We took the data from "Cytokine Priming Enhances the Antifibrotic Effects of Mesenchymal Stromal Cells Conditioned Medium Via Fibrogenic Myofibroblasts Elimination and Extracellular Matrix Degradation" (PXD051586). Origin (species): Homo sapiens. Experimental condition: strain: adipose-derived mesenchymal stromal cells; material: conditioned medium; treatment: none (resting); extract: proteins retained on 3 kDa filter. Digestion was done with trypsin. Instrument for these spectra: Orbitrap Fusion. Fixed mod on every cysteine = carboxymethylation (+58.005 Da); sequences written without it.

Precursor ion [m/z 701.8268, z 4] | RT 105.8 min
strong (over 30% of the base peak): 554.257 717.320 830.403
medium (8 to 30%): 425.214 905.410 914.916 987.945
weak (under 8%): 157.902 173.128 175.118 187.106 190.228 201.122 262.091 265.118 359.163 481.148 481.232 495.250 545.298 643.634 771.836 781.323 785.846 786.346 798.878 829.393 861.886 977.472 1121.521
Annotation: 717.320 y5; 830.403 y6; 554.257 y4; 425.214 y3; 905.410 b16-H2O 2+; 987.945 b17 2+; 786.346 b13 2+ M+1; 977.472 y7; 785.846 b13 2+; 861.886 b15-H2O 2+; 781.323 b6; 187.106 a2; 1121.521 y9; 359.163 y5 2+; 175.118 y1
First choice: DVCKNYQEAKDAFLGSFLYEYSR
Chance of being right: 90%
Other candidates: none close
Chemical formula: C126H182N30O41S
Calculated monoisotopic mass: 2803.2799 Da
Mass error: -0.7 ppm
Intensity explained: 76%
Bonds covered: 9 of 22
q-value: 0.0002
Protein: Albumin (ALB, P02769)
Residues: 337-359
Protein's organism: Bos taurus
Measured neutral mass: 2803.278 Da